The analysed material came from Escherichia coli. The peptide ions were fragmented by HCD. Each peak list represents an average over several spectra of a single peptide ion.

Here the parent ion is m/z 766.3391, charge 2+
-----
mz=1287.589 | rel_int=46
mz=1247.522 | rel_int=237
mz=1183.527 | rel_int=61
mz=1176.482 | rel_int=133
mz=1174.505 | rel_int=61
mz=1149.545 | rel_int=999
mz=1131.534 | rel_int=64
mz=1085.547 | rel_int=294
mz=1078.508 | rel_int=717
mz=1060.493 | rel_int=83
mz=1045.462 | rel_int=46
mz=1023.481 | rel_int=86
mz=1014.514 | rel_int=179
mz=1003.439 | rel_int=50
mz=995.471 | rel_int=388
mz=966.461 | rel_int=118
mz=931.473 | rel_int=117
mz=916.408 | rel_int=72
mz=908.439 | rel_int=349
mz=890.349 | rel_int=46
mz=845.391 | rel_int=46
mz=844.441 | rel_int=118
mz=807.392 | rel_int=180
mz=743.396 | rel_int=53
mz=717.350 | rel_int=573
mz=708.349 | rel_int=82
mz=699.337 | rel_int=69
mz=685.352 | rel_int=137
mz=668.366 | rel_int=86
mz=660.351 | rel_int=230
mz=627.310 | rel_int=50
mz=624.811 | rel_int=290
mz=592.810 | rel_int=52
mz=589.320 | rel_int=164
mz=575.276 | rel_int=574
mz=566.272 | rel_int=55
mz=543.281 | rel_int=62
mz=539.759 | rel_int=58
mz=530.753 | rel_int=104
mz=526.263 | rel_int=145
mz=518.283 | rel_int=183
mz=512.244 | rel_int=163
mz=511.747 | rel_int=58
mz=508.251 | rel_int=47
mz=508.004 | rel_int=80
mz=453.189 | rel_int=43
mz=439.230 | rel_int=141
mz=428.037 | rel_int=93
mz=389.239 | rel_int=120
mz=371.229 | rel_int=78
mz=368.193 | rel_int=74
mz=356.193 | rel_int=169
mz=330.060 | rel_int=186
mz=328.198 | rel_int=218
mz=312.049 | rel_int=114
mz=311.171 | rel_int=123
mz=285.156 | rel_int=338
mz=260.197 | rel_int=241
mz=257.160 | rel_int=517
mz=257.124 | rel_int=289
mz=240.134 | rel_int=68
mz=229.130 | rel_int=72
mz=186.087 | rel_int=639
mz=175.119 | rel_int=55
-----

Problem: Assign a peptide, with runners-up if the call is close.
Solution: GGAVAT(ph)STM(ox)AAEEIK
Certainty: 0.98
Not ruled out: none

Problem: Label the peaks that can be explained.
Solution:
mz,ion
1149.545,y11-H3PO4
1078.508,y10-H3PO4
186.087,b3
575.276,y11-H3PO4++
717.350,p-H3PO4++
257.160,a4
995.471,y9
908.439,y8
285.156,b4
624.811,y12-H3PO4++
260.197,y2
1247.522,y11
660.351,y6
328.198,a5
518.283,y4
807.392,y7
356.193,b5
589.320,y5
526.263,b7-H3PO4
439.230,b6-H3PO4
1176.482,y10
389.239,y3
844.441,y8-CH4SO
931.473,y9-CH4SO
371.229,y3-H2O
1174.505,b13-H3PO4
1183.527,y11-CH4SO
539.759,y10-H3PO4++
743.396,y7-CH4SO
627.310,b8-H3PO4
1287.589,b14-H3PO4
1045.462,b12-H3PO4

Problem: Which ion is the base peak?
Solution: The peak at m/z 1149.545 belongs to y11-H3PO4, i.e. the last 11 residues (ATSTMAAEEIK), charge 1+ after loss of phosphoric acid.

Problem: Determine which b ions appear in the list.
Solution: b3, b4 and b5.

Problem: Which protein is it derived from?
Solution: PTS system galactitol-specific EIIB component (gatB, P37188), residues 10 to 24.